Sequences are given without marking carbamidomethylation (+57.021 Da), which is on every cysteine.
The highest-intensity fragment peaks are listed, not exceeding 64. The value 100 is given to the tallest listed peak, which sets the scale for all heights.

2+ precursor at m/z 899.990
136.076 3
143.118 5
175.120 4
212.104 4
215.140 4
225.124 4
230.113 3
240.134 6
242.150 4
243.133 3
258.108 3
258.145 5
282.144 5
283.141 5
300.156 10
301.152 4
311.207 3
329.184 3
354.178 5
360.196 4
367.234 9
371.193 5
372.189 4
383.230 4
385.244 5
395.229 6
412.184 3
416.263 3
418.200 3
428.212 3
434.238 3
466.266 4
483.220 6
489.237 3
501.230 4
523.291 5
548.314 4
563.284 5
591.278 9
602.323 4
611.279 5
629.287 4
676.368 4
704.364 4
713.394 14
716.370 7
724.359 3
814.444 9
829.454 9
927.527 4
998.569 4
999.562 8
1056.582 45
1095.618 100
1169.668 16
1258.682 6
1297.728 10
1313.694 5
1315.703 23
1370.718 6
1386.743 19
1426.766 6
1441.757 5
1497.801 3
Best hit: EIGIAGYPALTPAEIGAR
Certainty: very high
PTMs: none
Monoisotopic mass: 1797.9625 Da
Intensity explained: 51%
Bond coverage: 12 of 17
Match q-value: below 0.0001
From protein: NAD kinase (nadK, A0AA88Z3Z8)
Position in protein: 48-65
Ions assigned:
136.076 3 immonium Y
143.118 5 ?
175.120 4 y1
212.104 4 ?
215.140 4 a2
225.124 4 b2-H2O
230.113 3 ?
240.134 6 ?
242.150 4 internal GIA
243.133 3 b2
258.108 3 ?
258.145 5 ?
282.144 5 b3-H2O
283.141 5 ?
300.156 10 b3
301.152 4 ?
311.207 3 ?
329.184 3 ?
354.178 5 ?
360.196 4 ?
367.234 9 ?
371.193 5 internal AEIG
372.189 4 ?
383.230 4 internal PALT
385.244 5 ?
395.229 6 b4-H2O
412.184 3 ?
416.263 3 y4
418.200 3 ?
428.212 3 ?
434.238 3 ?
466.266 4 b5-H2O
483.220 6 ?
489.237 3 ?
501.230 4 ?
523.291 5 b6-H2O
548.314 4 y11++
563.284 5 ?
591.278 9 ?
602.323 4 ?
611.279 5 ?
629.287 4 ?
676.368 4 a7
704.364 4 b7
713.394 14 y7
716.370 7 ?
724.359 3 ?
814.444 9 y8
829.454 9 ?
927.527 4 y9
998.569 4 y10
999.562 8 ?
1056.582 45 ?
1095.618 100 y11
1169.668 16 ?
1258.682 6 y12
1297.728 10 ?
1313.694 5 ?
1315.703 23 y13
1370.718 6 ?
1386.743 19 y14
1426.766 6 ?
1441.757 5 ?
1497.801 3 ?

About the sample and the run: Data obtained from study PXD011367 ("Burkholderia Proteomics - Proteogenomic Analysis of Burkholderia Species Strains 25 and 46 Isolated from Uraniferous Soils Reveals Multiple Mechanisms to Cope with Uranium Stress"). The sample is from Burkholderia sp. H5.7(2011). Sample details: strain: SRS-46; genome: SAMN08567954; material: cells; treatment: untreated (no uranium); dose: 0 µM uranium; time: 1 day; medium: 4 M medium with 0.04% yeast extract. The digest was prepared with trypsin. Note that the instrument was Q Exactive.